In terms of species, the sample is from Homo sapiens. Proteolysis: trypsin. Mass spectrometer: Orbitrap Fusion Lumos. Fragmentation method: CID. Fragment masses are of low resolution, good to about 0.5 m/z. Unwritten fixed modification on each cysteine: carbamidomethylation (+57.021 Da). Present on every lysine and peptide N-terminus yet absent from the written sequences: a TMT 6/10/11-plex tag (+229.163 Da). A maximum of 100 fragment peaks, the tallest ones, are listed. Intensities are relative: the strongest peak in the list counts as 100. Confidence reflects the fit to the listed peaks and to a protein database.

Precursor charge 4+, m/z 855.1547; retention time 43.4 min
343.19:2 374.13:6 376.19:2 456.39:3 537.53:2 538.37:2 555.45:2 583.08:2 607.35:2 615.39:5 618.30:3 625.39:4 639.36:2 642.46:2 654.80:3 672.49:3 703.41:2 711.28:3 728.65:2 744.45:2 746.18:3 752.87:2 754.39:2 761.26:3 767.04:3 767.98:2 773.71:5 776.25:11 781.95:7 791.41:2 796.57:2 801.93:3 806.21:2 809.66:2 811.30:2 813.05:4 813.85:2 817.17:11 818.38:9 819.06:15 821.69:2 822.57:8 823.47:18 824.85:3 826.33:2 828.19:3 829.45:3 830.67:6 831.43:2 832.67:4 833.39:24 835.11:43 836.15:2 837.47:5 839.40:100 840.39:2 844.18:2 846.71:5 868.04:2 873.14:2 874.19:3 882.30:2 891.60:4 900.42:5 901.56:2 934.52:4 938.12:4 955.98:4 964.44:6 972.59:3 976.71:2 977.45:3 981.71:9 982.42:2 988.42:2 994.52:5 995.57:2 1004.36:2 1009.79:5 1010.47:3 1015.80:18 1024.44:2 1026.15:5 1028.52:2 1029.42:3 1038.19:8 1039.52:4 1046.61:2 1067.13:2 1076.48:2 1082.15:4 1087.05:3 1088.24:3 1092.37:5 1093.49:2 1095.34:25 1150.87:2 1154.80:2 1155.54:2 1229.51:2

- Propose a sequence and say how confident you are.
  LLVSMCQGNRDENQSINHQM(+15.99)AQEDAQR
Est. probability: 99%

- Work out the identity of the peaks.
  374.13 y3
456.39 b2
618.30 y5
746.18 y6
776.25 b18 3+
817.17 y7 or b12 2+
819.06 b19 3+
823.47 y21-NH3 3+ or y21-H2O 3+
964.44 y8
981.71 b15 2+
1015.80 y17 2+ or b24 3+
1092.37 y9
1093.49 y9 M+1
1095.34 b17 2+

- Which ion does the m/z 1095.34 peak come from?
  m/z 1095.34, ion b17 2+, the first 17 residues (LLVSMCQGNRDENQSIN), charge 2+.

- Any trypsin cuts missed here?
  1 missed: after R10.

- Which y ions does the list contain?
  y3, y5, y6, y8 and y9.